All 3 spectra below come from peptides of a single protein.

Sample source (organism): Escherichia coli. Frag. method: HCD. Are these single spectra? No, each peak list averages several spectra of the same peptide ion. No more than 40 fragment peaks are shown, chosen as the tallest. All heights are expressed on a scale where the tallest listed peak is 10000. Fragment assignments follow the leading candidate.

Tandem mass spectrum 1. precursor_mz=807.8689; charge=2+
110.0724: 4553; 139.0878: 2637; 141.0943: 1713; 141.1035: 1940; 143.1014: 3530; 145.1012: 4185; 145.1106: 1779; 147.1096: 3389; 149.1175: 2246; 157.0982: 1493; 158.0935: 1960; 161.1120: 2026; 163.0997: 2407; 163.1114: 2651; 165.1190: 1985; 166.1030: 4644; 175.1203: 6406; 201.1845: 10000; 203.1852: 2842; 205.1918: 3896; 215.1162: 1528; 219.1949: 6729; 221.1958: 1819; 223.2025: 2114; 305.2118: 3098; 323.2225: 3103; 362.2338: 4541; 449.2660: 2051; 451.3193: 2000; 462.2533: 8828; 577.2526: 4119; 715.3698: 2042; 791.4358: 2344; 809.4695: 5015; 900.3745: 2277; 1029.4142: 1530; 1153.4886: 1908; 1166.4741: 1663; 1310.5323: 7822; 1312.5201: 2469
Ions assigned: 175.1203 is y1, 462.2533 is y4, 900.3745 is y7, 1029.4142 is y8, 1166.4741 is y9, 362.2338 is b1, 449.2660 is b2, 715.3698 is b4, 1153.4886 is b7, 577.2526 is b7++, 158.0935 is y1-NH3, 215.1162 is y2-NH3, 110.0724 is imm. H, 305.2118 is cleaved tag
Leading candidate: (+304.21)-GSHEYC(+57.02)DVMGR - 99%

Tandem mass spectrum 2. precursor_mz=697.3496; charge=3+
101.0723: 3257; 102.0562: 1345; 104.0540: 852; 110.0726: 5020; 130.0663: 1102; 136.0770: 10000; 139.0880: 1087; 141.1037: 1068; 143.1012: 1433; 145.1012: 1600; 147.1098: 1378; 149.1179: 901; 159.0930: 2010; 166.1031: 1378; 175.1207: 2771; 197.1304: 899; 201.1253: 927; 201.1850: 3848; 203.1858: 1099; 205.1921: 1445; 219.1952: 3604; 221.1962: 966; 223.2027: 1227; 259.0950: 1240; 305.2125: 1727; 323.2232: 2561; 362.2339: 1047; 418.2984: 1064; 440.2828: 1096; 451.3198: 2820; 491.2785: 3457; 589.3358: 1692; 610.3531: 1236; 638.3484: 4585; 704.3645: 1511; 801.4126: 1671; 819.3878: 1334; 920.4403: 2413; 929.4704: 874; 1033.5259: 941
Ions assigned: 175.1207 is y1, 589.3358 is y5, 704.3645 is y6, 819.3878 is y7, 920.4403 is y8, 1033.5259 is y9, 362.2339 is b1, 491.2785 is b2, 638.3484 is b3, 801.4126 is b4, 929.4704 is b5, 610.3531 is a3, 101.0723 is imm. Q, 102.0562 is imm. E, 136.0770 is imm. Y, 305.2125 is cleaved tag
Leading candidate: (+304.21)-GEFYQQLTN(+0.98)DLETAR - 99%

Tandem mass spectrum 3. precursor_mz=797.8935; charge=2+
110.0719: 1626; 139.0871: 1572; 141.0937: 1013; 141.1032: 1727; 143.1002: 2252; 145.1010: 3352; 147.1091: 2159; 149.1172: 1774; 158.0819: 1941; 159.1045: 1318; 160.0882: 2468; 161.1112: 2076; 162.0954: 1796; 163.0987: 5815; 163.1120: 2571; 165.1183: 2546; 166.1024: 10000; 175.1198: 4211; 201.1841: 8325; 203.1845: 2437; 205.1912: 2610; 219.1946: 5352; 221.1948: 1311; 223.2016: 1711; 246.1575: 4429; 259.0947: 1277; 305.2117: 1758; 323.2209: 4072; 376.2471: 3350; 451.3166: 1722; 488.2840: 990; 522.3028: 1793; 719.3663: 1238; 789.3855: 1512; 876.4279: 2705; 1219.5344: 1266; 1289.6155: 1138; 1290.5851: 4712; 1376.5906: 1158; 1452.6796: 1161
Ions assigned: 175.1198 is y1, 246.1575 is y2, 488.2840 is y4, 876.4279 is y7, 1219.5344 is y10, 376.2471 is b1, 719.3663 is b4, 789.3855 is p-NH3++, 305.2117 is cleaved tag
Leading candidate: (+304.21)-ANNDMQELEAR - 99%

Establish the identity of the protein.
2-amino-3-ketobutyrate coenzyme A ligase (kbl, P0AB77).

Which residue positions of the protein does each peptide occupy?
GEFYQQLTNDLETAR (3-17), ANNDMQELEAR (154-164), GSHEYCDVMGR (224-234).

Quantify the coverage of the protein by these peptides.
covered=37; length=398 residues; coverage=9%